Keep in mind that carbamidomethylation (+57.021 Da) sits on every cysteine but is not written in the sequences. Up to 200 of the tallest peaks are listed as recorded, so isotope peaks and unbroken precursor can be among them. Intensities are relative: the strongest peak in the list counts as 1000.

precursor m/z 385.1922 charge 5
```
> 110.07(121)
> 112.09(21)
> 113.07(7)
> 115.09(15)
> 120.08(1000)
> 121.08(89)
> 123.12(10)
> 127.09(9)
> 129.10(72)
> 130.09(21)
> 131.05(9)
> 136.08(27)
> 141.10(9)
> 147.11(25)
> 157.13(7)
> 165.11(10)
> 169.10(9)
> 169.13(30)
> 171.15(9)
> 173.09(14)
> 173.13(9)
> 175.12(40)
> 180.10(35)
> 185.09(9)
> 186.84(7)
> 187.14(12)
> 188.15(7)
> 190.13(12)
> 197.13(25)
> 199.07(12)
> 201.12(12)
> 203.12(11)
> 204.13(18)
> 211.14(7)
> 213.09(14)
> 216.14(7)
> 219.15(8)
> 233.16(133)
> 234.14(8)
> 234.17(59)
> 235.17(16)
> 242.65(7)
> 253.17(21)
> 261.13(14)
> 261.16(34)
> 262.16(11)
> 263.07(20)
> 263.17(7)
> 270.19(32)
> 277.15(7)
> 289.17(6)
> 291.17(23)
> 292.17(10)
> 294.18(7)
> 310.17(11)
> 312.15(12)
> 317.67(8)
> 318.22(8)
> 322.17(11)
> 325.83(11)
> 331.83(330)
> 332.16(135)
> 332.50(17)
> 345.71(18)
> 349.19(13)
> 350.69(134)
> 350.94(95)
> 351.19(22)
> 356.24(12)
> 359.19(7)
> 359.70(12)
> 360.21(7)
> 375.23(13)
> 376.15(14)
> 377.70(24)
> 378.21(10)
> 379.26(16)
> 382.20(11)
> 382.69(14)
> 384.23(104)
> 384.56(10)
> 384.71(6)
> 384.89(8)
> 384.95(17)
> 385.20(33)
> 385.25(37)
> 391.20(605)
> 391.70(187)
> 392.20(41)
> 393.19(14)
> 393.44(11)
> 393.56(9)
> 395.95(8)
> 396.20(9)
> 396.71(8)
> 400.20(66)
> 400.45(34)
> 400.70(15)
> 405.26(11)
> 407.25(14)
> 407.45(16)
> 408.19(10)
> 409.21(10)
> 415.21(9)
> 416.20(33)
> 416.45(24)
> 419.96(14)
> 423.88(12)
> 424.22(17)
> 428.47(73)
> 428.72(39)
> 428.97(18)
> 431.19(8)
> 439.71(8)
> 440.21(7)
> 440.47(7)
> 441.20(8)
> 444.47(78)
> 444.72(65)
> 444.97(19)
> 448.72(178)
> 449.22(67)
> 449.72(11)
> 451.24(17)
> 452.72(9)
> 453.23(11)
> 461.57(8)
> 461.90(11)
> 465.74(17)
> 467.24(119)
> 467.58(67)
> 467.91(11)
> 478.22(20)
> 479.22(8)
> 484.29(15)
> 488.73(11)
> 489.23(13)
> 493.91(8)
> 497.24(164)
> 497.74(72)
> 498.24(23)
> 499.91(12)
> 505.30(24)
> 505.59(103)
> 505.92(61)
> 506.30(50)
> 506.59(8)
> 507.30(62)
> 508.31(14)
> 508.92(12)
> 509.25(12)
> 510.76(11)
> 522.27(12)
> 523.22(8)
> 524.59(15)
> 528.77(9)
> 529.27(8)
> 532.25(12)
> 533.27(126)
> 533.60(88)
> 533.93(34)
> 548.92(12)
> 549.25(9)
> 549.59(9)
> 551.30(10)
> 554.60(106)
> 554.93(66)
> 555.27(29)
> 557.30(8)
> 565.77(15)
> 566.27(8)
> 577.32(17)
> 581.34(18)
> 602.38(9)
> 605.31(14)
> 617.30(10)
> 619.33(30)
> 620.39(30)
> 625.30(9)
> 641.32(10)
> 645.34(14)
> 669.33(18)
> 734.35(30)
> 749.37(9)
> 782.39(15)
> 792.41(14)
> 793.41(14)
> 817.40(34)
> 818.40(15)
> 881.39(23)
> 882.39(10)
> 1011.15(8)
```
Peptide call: FLM(ox)DLRHPDFRESSR 99%
Calculated mass: 1920.9265 Da
Mass error: -1.0 ppm
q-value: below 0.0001
From protein: Isoform 2 of Syntaxin-binding protein 1 (STXBP1, P61764-2)
Position in protein: 578-592
Order taken from the database: F1-L2, L5-R6
Fragment ions:
175.12	y1 +R
349.19	y3 +SS
478.22	y4 +E
317.67	y5(2+) +R
391.20	y6(2+) +F
448.72	y7(2+) +D
497.24	y8(2+) +P
331.83	y8(3+)
565.77	y9(2+) +H
467.24	y11(3+) +LR
505.59	y12(3+) +D
554.60	y13(3+) +M(ox)
261.16	b2 +FL
408.19	b3 +M(ox)
523.22	b4 +D
792.41	b6 +LR
396.71	b6(2+)
617.30	y5-17
382.20	y6-18(2+)
382.69	y6-17(2+)
439.71	y7-18(2+)
488.73	y8-17(2+)
233.16	a2
185.09	internal PD-28
213.09	internal PD
261.13	internal LM(ox)
263.07	internal M(ox)D
270.19	internal LR
407.25	internal LRH
522.27	internal DLRH
532.25	internal M(ox)DLR
110.07	imm H
112.09	imm R-17
120.08	imm F
121.08	imm F iso1
332.16	y8(3+) iso1
332.50	y8(3+) iso2
391.70	y6(2+) iso1
392.20	y6(2+) iso2
440.21	y7-18(2+) iso1
449.22	y7(2+) iso1
449.72	y7(2+) iso2
467.58	y11(3+) iso1
467.91	y11(3+) iso2
489.23	y8-17(2+) iso1
497.74	y8(2+) iso1
498.24	y8(2+) iso2
505.92	y12(3+) iso1
554.93	y13(3+) iso1
555.27	y13(3+) iso2
566.27	y9(2+) iso1
793.41	b6 iso1

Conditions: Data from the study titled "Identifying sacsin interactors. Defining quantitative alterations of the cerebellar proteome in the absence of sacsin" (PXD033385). Species in the dataset: Homo sapiens and Mus musculus. The sample: strain: C57BL/6; material: cerebellum; genotype: Sacs knockout; extract: whole tissue lysate (8 M urea); method: Orbitrap Exploris 480. The sample was digested using trypsin. Fragmentation technique: HCD.